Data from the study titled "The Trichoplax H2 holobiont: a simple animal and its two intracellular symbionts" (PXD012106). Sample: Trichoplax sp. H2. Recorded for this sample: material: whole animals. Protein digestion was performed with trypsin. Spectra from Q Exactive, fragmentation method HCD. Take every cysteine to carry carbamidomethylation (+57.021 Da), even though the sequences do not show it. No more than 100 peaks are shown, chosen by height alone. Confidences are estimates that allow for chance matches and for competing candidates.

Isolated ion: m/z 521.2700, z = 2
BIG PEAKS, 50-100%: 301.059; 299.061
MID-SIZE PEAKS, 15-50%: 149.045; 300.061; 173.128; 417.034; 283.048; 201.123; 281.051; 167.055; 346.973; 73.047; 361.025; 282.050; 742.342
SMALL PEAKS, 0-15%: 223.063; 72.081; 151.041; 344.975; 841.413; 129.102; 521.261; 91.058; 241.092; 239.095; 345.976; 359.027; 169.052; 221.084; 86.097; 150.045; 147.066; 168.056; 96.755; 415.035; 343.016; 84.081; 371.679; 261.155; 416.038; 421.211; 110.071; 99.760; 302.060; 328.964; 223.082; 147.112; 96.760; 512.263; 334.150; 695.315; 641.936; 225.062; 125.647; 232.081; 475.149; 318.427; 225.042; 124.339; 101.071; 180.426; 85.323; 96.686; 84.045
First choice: SLVSQEHNK
Reliability: 90%
PTMs: none
Elemental formula: C43H72N14O16
Monoisotopic mass: 1040.5251 Da
Backbone bonds with an ion: 4 of 8
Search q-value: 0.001
Precursor neutral mass: 1040.525 Da
Residues the ladder does not order: S1-L2, S4-H7
Peaks accounted for:
72.08 → V immonium
84.05 → E-H2O immonium
84.08 → K-NH3 immonium
86.10 → L/I immonium
101.07 → Q immonium
110.07 → H immonium
129.10 → y1-H2O
147.11 → y1
173.13 → a2
201.12 → b2
261.16 → y2
371.68 → y6^2+
421.21 → y7^2+
512.26 → prec-H2O^2+
742.34 → y6
841.41 → y7